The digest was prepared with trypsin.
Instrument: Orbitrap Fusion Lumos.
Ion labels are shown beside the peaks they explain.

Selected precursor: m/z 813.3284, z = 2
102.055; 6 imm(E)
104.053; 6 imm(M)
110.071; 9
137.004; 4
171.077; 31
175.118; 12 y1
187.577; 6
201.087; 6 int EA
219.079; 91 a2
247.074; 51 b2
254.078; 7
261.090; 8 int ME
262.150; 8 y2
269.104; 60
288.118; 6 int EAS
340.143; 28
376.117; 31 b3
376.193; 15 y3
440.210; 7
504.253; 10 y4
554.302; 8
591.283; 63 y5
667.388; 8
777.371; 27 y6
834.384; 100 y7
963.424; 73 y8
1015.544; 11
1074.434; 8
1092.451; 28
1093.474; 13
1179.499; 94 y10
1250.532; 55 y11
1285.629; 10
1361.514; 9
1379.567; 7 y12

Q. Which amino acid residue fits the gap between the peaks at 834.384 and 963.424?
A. The step is 129.040; glutamate (E) has residue mass 129.043 and matches it.

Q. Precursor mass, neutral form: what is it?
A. It is 1624.642 Da, since (m/z − 1.00728) × 2 gives that value.

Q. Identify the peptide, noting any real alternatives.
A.
- DMEASEEGWSQNSR (0.99)

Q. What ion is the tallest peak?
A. That peak, m/z 834.384, is y7: the last 7 residues (GWSQNSR), charge 1+.